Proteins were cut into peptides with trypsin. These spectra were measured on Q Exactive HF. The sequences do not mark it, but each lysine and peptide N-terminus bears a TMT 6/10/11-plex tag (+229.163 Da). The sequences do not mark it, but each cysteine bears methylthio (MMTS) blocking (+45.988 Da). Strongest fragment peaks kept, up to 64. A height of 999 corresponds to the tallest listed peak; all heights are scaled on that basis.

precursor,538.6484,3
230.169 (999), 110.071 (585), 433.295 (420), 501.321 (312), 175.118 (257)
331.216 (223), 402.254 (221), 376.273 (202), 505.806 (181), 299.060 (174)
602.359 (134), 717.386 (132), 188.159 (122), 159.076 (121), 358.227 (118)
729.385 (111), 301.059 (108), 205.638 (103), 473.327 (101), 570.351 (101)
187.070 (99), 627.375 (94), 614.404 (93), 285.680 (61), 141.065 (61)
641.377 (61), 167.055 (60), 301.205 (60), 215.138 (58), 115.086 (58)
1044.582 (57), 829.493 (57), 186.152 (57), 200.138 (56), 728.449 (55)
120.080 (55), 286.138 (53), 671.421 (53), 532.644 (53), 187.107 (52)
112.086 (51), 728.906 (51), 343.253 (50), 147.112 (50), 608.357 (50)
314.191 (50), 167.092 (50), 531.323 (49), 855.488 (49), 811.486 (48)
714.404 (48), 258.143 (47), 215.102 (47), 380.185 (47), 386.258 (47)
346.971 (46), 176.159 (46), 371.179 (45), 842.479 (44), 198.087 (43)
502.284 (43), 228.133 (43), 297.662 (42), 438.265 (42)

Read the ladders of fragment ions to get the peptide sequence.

Since the precursor at m/z 538.6484 has charge 3+, its neutral mass is 1612.923 Da.

Reading the y ions from the C-terminus, with water plus a proton (19.018) as the start:
y1 376.273: +357.255 = K(+229.16)
y2 433.295: +57.022 = G
y3 570.351: +137.056 = H
y4 627.375: +57.024 = G
y5 714.404: +87.029 = S
Going from the last y ion to the whole peptide (MH+): 899.53 = an unread stretch

b series, N-terminal residue first, counted from a proton (1.007):
b1 331.216: +330.209 = T with the terminal +229.16
b2 402.254: +71.038 = A
b3 501.321: +99.067 = V
b4 614.404: +113.083 = L/I
b5 671.421: +57.017 = G
b6 728.449: +57.028 = G
b7 829.493: +101.044 = T
b 1044.582: +215.089 = a gap that may be N + T, or Q + S (this step gives no order)
Step from the last b ion to MH+ less water: 551.34 = an unread stretch

Given the precursor mass, the b ion at 829.493 and the y ion at 714.404 break bonds that are 71.04 apart: A

TAVLGGTASGHGK matches; calculated mass 1612.930 Da. The ladders do not distinguish L from I.

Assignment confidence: 99%
Fragment ions:
110.071  H immonium
228.133  int LGG
230.169  intact tag
285.680  y3 2+
314.191  y4 2+
331.216  b1
376.273  y1
402.254  b2
433.295  y2
473.327  a3
501.321  b3
532.644  precursor-H2O 3+
570.351  y3
614.404  b4
627.375  y4
671.421  b5
714.404  y5
728.449  b6
811.486  b7-H2O
829.493  b7
1044.582  b10